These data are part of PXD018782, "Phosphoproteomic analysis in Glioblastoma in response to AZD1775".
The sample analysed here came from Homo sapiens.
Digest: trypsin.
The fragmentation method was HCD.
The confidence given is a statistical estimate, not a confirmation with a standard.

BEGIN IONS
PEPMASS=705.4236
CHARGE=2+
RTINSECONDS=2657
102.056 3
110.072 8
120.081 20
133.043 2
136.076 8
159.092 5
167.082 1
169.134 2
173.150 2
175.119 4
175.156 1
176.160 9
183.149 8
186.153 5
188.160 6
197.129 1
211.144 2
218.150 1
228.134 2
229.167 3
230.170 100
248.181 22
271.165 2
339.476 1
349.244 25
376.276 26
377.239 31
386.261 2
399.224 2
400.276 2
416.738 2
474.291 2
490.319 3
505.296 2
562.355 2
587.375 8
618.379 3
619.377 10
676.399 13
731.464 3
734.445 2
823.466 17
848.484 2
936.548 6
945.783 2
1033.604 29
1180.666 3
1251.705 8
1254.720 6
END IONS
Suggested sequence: [+229.1629]-FPLFGGWK[+229.1629] [0.99]
Modified residues: a TMT 6/10/11-plex tag on the N-terminus and a TMT 6/10/11-plex tag on K8
Monoisotopic mass: 1408.8273 Da
Precursor mass error: +3.8 ppm
Share of listed intensity explained: 72%
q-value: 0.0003
Protein match: Dolichyl-diphosphooligosaccharide--protein glycosyltransferase subunit 1 (RPN1, P04843)
Taxon: Homo sapiens
Neutral mass: 1408.833 Da
Stretches of unproven order: none
Interpreted peaks: imm. F 120.081 | imm. W 159.092 | int(PL-CO) 183.149 | int(PL) 211.144 | whole tag 230.170 | a1 349.244 | y1 376.276 | b1 377.239 | b2 474.291 | y2 562.355 | b3 587.375 | y3 619.377 | y4 676.399 | b4 734.445 | y5 823.466 | b6 848.484 | y6 936.548 | y7 1033.604